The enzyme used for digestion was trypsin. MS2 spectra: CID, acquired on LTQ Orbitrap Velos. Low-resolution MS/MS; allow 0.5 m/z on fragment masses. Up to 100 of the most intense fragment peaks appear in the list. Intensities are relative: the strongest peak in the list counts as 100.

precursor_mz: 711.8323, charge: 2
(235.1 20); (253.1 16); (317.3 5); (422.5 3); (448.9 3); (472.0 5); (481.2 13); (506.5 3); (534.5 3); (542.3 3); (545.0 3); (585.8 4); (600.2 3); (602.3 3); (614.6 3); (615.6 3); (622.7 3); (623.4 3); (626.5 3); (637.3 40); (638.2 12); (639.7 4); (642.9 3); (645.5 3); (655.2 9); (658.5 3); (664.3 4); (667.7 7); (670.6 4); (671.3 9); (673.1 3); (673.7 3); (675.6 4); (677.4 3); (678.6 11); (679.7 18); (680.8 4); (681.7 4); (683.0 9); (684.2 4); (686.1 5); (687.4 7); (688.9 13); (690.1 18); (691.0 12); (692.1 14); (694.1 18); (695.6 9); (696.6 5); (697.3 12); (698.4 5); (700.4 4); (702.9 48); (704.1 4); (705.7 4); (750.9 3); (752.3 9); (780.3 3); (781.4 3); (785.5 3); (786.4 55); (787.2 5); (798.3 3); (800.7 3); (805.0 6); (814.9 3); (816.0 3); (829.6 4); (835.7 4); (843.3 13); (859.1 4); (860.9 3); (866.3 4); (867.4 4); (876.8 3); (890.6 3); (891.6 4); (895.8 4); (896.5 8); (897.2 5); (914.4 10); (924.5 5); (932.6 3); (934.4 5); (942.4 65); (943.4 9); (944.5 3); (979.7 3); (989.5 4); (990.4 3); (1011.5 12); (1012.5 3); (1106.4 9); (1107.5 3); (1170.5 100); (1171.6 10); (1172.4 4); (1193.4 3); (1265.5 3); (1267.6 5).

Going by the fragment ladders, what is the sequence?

The precursor ion (m/z 711.8323, charge 2+) has a neutral mass of 1421.650 Da.

y series from the C-terminal end, starting value H2O + H+ (19.018):
y2 253.1: +234.1 = a mass that would fit A + Y, or F + S, or H + P, or M(+15.99) + S
y3 481.2: +228.1 = C(+125.05)
y 637.3: +156.1 = a mass that would fit R, or G + V
y 752.3: +115.0 = D
y 1106.4: +354.1 = residues not identified by this step
MH+ exceeds the last y ion by 316.3, corresponding to S with the terminal +229.16

In the b series, reading runs from the N-terminus and begins at a proton (1.007):
b1 317.3: +316.3 = S with the terminal +229.16
b3 542.3: +225.0 = a mass that would fit P + Q
b4 671.3: +129.0 = E
b5 786.4: +115.1 = D
b6 843.3: +56.9 = G
b7 942.4: +99.1 = V
b8 1170.5: +228.1 = C(+125.05)
b9 1267.6: +97.1 = P
MH+ less water exceeds the last b ion by 137.0, corresponding to H

That gives [+229.1629]-S<gap 225.0>EDGVC[+125.0477]PH; these steps do not settle the rest.

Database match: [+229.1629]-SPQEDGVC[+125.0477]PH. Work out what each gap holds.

225.0 Da is PQ, whose residues add up to 225.111.
The whole peptide comes to 1421.645 Da, against 1421.650 measured.

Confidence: very high
Explained peaks: 235.1: y_2-H2O, 253.1: y_2, 317.3: b_1, 481.2: y_3, 542.3: b_3, 637.3: y_5, 638.2: y_5 13C, 671.3: b_4, 702.9: precursor-H2O++, 752.3: y_6, 786.4: b_5, 787.2: b_5 13C, 843.3: b_6, 914.4: a_7, 924.5: b_7-H2O, 942.4: b_7, 943.4: b_7 13C, 1106.4: y_9, 1107.5: y_9 13C, 1170.5: b_8, 1171.6: b_8 13C, 1267.6: b_9